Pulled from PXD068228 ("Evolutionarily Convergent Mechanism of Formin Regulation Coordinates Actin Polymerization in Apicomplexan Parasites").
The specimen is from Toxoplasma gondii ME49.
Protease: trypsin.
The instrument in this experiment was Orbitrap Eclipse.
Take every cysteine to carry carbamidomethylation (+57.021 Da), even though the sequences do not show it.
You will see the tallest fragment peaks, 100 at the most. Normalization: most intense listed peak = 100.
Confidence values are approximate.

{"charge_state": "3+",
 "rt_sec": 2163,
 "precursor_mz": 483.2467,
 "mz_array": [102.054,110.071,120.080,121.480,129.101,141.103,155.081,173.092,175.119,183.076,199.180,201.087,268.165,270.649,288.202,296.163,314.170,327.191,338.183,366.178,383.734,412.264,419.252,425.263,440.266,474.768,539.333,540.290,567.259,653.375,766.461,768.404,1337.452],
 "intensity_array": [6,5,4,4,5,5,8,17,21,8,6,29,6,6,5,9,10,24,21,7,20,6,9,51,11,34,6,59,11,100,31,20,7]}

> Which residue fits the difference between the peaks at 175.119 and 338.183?
The gap amounts to 163.064; the matching residue is tyrosine (Y) at residue mass 163.063.

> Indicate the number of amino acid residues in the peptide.
The peptide has 12 residues.

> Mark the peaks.
175.119 y1, 338.183 y2, 567.259 y4, 440.266 b4, 539.333 b5, 653.375 b6, 327.191 b6(2+), 768.404 b7

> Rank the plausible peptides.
{"RPSVVNDINDYR": "99%"}